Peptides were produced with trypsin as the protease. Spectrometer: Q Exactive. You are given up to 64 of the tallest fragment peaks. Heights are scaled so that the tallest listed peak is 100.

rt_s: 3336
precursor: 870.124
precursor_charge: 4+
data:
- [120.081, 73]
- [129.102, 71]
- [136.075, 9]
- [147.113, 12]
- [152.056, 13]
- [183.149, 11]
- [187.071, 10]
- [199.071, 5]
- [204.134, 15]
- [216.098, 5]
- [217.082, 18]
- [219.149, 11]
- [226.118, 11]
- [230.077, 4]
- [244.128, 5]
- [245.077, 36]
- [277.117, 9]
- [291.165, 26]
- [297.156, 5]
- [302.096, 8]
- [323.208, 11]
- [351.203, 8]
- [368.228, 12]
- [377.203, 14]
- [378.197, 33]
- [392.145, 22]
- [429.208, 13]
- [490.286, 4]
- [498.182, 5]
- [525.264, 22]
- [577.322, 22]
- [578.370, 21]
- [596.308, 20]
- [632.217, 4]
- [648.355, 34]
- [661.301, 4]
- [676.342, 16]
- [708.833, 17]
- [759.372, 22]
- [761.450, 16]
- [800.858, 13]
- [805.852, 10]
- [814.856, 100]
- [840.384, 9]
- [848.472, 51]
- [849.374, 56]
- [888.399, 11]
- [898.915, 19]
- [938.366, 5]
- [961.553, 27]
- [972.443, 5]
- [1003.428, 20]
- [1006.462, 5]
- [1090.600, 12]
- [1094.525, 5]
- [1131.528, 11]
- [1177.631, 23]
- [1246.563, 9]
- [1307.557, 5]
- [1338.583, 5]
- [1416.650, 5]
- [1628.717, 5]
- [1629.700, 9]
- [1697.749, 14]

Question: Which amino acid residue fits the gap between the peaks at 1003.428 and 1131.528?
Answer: It works out to 128.100, which fits lysine (K) (residue mass 128.095).

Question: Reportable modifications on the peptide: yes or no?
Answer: Yes, namely phosphorylation on S4 and phosphorylation on S17.

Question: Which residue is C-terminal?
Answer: Lysine (K)

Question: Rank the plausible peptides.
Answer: VKAS(+79.97)PITNDGEDEFVPS(+79.97)DGLDKDEYAFSSGK (99%)

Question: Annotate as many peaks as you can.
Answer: {"120.08": "imm F", "129.10": "y_1-H2O", "136.08": "imm Y", "147.11": "y_1", "187.07": "int. GE", "204.13": "y_2", "216.10": "int. TN", "217.08": "int. ED-CO", "230.08": "int. ND", "244.13": "int. DK", "245.08": "int. ED", "277.12": "int. EF", "291.17": "y_3", "302.10": "int. DGE", "368.23": "b_4-H3PO4", "378.20": "y_4", "392.15": "int. DEF", "525.26": "y_5", "578.37": "b_6-H3PO4", "596.31": "y_6", "676.34": "b_6", "708.83": "y_13++", "759.37": "y_7", "800.86": "y_15-H3PO4++", "849.37": "y_16-H3PO4++", "888.40": "y_8", "898.92": "y_17-H3PO4++", "972.44": "y_18-H3PO4++", "1003.43": "y_9", "1006.46": "b_9", "1131.53": "y_10", "1246.56": "y_11", "1307.56": "b_12", "1416.65": "y_13", "1697.75": "y_16-H3PO4"}

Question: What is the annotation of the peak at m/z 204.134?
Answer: m/z 204.134 represents y_2, namely the last 2 residues (GK), charge 1+.

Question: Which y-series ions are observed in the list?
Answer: y1, y2, y3, y4, y5, y6, y7, y8, y9, y10, y11 and y13.

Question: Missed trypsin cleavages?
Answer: 2 missed, following K2 and K22.

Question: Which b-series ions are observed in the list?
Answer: b6, b9 and b12.